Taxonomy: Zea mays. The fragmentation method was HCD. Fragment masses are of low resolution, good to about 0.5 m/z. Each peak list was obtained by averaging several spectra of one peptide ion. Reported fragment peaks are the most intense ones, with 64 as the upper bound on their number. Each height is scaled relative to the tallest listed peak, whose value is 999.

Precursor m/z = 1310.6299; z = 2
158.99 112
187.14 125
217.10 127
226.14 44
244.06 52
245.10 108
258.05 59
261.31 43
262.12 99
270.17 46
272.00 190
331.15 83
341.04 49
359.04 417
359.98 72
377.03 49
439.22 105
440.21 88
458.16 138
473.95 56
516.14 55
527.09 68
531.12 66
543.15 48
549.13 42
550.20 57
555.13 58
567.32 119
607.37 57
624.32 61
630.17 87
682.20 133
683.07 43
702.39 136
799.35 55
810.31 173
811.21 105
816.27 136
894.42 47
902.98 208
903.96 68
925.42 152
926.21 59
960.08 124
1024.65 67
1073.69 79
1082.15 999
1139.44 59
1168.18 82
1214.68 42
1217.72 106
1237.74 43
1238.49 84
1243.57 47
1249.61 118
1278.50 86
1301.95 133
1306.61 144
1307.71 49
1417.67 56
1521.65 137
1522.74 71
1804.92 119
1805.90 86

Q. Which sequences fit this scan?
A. SVVGDPFNPSVSQGPQVDKDQYEK (confident)

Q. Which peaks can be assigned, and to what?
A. y19^2 = 1082.15, y16^2 = 902.98, y6 = 810.31, y7 = 925.42, y11 = 1306.61, b5 = 458.16, y13 = 1521.65, b7 = 702.39, b8 = 816.27, y5 = 682.20, precursor-H2O^2 = 1301.95, b2 = 187.14, y17^2 = 960.08, y16 = 1804.92, y4 = 567.32, y10 = 1249.61, a2 = 158.99, y22^2 = 1217.72, y3 = 439.22, y6 iso1 = 811.21, y16 iso1 = 1805.90, y21^2 = 1168.18, y13 iso1 = 1522.74, y20^2 = 1139.44, b6 = 555.13, y4-NH3 = 550.20, y12-NH3 = 1417.67, b8-NH3 = 799.35, y11 iso1 = 1307.71, b23^2 = 1237.74, y5 iso1 = 683.07

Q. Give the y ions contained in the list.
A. y3, y4, y5, y6, y7, y10, y11, y13, y16, y17, y19, y20, y21 and y22.